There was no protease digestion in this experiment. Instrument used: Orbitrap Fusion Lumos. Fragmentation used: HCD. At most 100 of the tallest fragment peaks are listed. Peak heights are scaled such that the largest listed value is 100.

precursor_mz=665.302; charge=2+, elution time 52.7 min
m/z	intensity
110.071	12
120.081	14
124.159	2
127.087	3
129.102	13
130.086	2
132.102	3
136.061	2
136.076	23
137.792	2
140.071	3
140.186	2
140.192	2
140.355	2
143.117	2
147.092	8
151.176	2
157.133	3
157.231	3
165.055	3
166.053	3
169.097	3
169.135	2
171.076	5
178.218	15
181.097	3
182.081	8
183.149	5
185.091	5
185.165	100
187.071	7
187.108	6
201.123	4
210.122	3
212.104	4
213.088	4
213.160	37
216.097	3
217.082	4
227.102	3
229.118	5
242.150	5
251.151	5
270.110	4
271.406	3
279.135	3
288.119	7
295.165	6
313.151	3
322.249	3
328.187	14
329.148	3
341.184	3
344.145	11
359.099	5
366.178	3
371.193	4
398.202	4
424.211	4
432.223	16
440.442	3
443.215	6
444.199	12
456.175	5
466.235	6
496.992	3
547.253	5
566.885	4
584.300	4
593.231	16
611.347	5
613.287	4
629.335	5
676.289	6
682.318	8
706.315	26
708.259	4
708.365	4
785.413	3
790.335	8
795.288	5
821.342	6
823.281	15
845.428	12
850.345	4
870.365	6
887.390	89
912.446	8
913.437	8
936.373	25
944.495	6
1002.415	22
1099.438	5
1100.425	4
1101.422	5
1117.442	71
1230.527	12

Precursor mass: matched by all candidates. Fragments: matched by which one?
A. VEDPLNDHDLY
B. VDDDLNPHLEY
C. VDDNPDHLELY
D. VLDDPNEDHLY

D, VLDDPNEDHLY. Ion matches (b and y): 6 for A, 3 for B, 4 for C and 14 for D.

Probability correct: 0.99
Assigned peaks: y1 (182.081); y2 (295.165); y3 (432.223); y4 (547.253); y5 (676.289); y6 (790.335); y7 (887.390); y7^2+ (444.199); y8 (1002.415); y9 (1117.442); y10 (1230.527); b2 (213.160); b3 (328.187); b4 (443.215); y7-NH3 (870.365); y9-H2O (1099.438); y9-NH3 (1100.425); a2 (185.165); int. DP-CO (185.091); int. LD-CO (201.123); int. PN (212.104); int. DP (213.088); int. LD (229.118); int. HL (251.151); int. LDD (344.145); int. DHL (366.178); int. DPNE (456.175); int. PNEDH (593.231); int. PNEDHL (706.315); imm. H (110.071); imm. Y (136.076); y9-NH3 isotope (1101.422)